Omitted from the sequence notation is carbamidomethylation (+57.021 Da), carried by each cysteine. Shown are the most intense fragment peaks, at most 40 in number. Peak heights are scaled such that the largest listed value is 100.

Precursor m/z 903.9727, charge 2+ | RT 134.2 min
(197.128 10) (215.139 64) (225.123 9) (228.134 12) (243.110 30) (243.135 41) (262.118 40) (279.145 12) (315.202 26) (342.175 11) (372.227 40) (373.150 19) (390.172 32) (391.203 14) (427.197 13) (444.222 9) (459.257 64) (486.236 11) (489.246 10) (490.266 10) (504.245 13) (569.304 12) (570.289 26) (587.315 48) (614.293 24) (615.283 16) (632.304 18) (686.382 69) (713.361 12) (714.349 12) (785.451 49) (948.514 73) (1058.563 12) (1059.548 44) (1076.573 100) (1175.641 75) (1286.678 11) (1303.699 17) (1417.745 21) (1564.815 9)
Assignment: EIFNQVQYVVQSGPAK [near certain]
Modified residues: none
Mass error: -0.2 ppm
Bond coverage: 12 of 15
Protein: Probable outer membrane protein (PA2760, Q9I083)
Peak identities:
- 215.14: a2
- 225.12: b2-H2O
- 228.13: QV internal
- 243.11: NQ internal
- 243.14: b2
- 262.12: FN internal
- 315.20: y3
- 342.18: NQV internal
- 372.23: y4
- 459.26: y5
- 486.24: b4-H2O
- 489.25: FNQV internal
- 490.27: VQYV internal
- 504.25: b4
- 569.30: y6-H2O
- 570.29: y6-NH3
- 587.32: y6
- 614.29: b5-H2O
- 615.28: b5-NH3
- 632.30: b5
- 686.38: y7
- 713.36: b6-H2O
- 714.35: b6-NH3
- 785.45: y8
- 948.51: y9
- 1058.56: y10-H2O
- 1059.55: y10-NH3
- 1076.57: y10
- 1175.64: y11
- 1286.68: y12-NH3
- 1303.70: y12
- 1417.75: y13
- 1564.82: y14

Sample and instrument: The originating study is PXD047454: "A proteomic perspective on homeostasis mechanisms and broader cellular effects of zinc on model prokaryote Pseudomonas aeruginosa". The biological material was derived from Pseudomonas aeruginosa PAO1. Recorded for this sample: material: cells; medium: M9 minimal medium; time: 16 h (mid-log phase). Digestion was done with trypsin. The data come from Q Exactive.